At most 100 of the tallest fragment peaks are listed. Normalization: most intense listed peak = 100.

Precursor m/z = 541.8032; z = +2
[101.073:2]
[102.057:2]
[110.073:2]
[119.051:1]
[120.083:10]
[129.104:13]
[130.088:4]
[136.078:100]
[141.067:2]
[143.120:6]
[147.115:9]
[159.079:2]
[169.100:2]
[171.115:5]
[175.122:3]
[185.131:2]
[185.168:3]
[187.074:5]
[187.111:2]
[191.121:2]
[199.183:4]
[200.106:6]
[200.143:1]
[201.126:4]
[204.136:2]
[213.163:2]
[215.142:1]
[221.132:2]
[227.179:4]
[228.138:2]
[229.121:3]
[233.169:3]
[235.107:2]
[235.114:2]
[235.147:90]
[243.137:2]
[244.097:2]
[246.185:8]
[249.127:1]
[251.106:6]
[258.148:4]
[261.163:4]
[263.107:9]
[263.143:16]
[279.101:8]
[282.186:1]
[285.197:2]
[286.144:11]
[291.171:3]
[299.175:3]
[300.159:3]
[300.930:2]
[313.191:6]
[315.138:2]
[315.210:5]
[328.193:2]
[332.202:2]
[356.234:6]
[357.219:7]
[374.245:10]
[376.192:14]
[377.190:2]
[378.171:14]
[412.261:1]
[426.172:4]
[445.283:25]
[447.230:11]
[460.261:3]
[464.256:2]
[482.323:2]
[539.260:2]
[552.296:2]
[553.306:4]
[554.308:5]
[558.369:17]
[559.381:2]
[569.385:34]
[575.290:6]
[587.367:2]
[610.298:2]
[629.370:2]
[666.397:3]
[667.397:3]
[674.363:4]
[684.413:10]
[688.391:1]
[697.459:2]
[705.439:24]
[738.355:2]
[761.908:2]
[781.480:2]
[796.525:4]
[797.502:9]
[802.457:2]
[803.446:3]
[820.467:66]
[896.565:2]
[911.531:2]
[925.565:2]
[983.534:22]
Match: VYDFLAQVK
Match probability: 90%
Share of listed intensity explained: 71% | Bonds covered: 8 of 8 | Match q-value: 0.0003 | Order not fixed by the main ion series: none
Matched peaks: imm Y 136.08, a2 235.15, y7 820.47, y4 445.28, y6 705.44, y8 983.53, y5 558.37, b2 263.14, internal DFL 376.19, b3 378.17, y1-H2O 129.10, internal DFLA 447.23, imm F 120.08, y3 374.25, internal DF 263.11, y1 147.12, y2 246.19, internal YD 279.10, y3-NH3 357.22, internal LAQ 313.19, y3-H2O 356.23, internal AQ 200.11, internal YD-CO 251.11, internal YDF 426.17, y1-NH3 130.09, internal FL 261.16, internal AQV 299.18, internal FL-CO 233.17, internal FLAQ 460.26, y7-NH3 803.45, internal LA 185.13, imm Q 101.07, y7-H2O 802.46, internal QV 228.14, internal YDFL 539.26, internal FLA 332.20, internal LAQV 412.26, internal QV-CO 200.14

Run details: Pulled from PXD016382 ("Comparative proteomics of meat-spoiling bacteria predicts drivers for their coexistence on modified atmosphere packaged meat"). Recorded for this sample: material: bacterial cells; medium: meat simulation medium; time: exponential growth phase. enzyme=trypsin. Fragmentation: HCD; instrument: Q Exactive HF-X.